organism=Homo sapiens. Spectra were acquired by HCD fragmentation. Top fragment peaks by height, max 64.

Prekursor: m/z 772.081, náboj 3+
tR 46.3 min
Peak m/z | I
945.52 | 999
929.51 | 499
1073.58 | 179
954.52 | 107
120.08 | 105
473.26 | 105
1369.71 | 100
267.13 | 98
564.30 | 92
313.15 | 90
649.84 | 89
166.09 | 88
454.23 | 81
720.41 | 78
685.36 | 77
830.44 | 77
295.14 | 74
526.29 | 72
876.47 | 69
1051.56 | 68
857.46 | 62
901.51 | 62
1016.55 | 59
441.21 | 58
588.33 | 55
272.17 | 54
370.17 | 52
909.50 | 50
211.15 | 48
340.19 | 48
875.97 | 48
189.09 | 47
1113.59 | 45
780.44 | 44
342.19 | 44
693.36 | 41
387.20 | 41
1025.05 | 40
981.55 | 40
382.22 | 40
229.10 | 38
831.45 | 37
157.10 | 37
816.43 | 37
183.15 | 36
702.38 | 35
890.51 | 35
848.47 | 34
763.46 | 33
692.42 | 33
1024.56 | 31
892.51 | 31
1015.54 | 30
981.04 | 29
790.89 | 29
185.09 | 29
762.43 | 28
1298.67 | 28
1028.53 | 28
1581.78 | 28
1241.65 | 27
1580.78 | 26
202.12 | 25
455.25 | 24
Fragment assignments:
| m/z | ion |
|---|---|
| 166.09 | y1+ |
| 267.13 | y2+ |
| 564.30 | y5+ |
| 720.41 | y6+ |
| 848.47 | y7+ |
| 945.52 | y8+ |
| 473.26 | y8++ |
| 1016.55 | y9+ |
| 1073.58 | y10+ |
| 693.36 | y13++ |
| 1015.54 | y18++ |
| 157.10 | b2+ |
| 588.33 | b6+ |
| 816.43 | b8+ |
| 929.51 | b9+ |
| 1113.59 | b11+ |
| 1241.65 | b12+ |
| 1298.67 | b13+ |
| 649.84 | b13++ |
| 1369.71 | b14+ |
| 685.36 | b14++ |
| 875.97 | b17++ |
| 981.04 | b19++ |
| 1024.56 | b20++ |
| 901.51 | a9+ |
| 183.15 | internal LP-CO |
| 185.09 | internal PS |
| 189.09 | internal ST |
| 211.15 | internal LP |
| 229.10 | internal PM |
| 295.14 | internal PSQ-H2O |
| 313.15 | internal PSQ |
| 342.19 | internal PML |
| 370.17 | internal PSQG |
| 382.22 | internal PQR |
| 441.21 | internal PSQGA |
| 120.08 | F immonium |
| 876.47 | b17++ 13C |
| 981.55 | b19++ 13C |
Interpretation: VGAGFRPMLPSQGAPQRPLSTF
Match probability: 99%
Close rivals: nothing close
Modifications: none; Calculated monoisotopic mass: 2313.2052 Da; Intensity explained: 77%; Backbone bonds with an ion: 15 of 21; From protein: Transcription factor 19 (TCF19, Q9Y242); Position in protein: 145-166; Taxon: Homo sapiens; Neutral mass: 2313.221 Da; Order taken from the database: V1-G2, A3-G4, F5-R6, P7-M8, P10-S11, P18-L19